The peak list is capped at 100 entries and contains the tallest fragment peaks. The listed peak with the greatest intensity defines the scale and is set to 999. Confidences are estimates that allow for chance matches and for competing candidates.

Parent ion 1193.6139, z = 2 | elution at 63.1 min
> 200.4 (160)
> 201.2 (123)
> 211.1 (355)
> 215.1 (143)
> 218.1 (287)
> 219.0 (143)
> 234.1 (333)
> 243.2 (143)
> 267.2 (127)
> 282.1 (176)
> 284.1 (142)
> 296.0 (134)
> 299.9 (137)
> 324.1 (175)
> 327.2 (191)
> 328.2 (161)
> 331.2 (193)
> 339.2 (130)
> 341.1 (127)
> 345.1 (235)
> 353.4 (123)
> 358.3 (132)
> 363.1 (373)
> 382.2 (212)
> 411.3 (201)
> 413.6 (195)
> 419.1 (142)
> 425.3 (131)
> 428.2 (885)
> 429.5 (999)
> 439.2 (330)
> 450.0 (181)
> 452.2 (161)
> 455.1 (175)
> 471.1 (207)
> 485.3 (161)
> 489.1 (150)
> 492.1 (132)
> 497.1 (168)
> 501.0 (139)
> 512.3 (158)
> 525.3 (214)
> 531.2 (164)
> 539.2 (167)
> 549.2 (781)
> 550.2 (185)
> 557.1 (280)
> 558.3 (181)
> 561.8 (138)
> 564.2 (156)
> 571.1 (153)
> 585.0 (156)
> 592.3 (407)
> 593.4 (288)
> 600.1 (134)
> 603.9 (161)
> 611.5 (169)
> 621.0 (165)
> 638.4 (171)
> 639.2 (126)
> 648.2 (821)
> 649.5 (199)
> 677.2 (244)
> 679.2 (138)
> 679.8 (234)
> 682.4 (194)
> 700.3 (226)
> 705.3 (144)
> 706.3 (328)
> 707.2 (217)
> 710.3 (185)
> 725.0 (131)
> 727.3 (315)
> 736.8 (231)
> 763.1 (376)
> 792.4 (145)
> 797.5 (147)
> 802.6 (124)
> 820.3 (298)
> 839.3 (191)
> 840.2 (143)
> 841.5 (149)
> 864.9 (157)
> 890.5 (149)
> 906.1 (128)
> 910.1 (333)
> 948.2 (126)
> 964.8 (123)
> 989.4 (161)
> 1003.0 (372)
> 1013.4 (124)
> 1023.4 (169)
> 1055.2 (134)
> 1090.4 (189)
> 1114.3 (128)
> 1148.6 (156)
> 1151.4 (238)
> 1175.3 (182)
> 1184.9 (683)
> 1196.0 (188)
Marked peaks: y2 +SK = 234.1, y3 +E = 363.1, y4 +E = 492.1, y5 +G = 549.2, y6 +V = 648.2, y7 +D = 763.1, y8 +F = 910.1, y9 +I = 1023.4, y10 +Q = 1151.4, y15++ = 841.5, y18++ +PLL = 1003.0, b4 = 382.2, b6 +PL = 592.3, b7 +L = 705.3, b8 +D = 820.3, y3-H2O = 345.1, y5-H2O = 531.2, b9-NH3 = 890.5, a6 = 564.2, a8 = 792.4, prec-H2O++ = 1184.9, y5 13C = 550.2
ID: [Gln->pyro-Glu]-QAAKPLLDSLSQQIFDVGEESK (99%)
Modified residues: cyclisation to pyroglutamate on the N-terminus
Elemental formula: C105H168N26O37
Mass error: +2.9 ppm
Explained intensity: 31%
Bond coverage: 13 of 21
Precursor neutral mass: 2385.213 Da
Residues the ladder does not order: Q1-K4, P5-L6, S9-Q12, S21-K22

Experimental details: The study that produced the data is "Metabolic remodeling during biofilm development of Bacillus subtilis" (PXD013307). organism=Bacillus subtilis subsp. subtilis NCIB 3610 = ATCC 6051 = DSM 10. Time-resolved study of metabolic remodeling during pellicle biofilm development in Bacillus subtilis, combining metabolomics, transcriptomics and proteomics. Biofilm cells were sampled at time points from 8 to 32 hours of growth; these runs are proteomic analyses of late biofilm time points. Experimental condition: strain: NCIB 3610; material: pellicle biofilm cells; time: 32 h. Peptides were produced with trypsin as the protease. Precursor fragmentation: HCD. Fragment m/z values are accurate only to about 0.5.